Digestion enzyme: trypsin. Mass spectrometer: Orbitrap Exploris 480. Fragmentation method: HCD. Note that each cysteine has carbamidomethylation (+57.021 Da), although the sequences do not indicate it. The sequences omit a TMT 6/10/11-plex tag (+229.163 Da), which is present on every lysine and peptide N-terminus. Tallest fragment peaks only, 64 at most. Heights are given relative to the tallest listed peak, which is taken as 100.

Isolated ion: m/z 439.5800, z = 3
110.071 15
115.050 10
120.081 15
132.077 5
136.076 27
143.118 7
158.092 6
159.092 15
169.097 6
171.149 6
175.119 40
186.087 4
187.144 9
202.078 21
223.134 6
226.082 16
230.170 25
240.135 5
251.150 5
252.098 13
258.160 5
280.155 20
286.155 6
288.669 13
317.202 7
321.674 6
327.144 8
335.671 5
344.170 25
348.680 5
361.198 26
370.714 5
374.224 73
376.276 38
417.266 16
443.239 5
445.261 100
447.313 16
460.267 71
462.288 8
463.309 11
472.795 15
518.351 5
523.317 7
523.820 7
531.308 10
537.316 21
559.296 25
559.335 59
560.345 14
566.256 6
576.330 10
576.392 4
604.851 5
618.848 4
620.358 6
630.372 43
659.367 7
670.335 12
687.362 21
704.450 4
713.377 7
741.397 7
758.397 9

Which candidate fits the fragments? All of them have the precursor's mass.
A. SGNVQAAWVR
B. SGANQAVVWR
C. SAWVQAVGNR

B, peptide SGANQAVVWR.

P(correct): 99%
Fragment ions: y1-NH3 (158.092), immonium W (159.092), y1 (175.119), internal AN (186.087), tag ion (230.170), internal VW-CO (258.160), internal VW (286.155), b1 (317.202), y2-NH3 (344.170), y2 (361.198), b2 (374.224), a3 (417.266), y3-NH3 (443.239), b3 (445.261), y3 (460.267), y4 (559.335), y5 (630.372), a5 (659.367), b5-NH3 (670.335), b5 (687.362), y6-NH3 (741.397), b6 (758.397)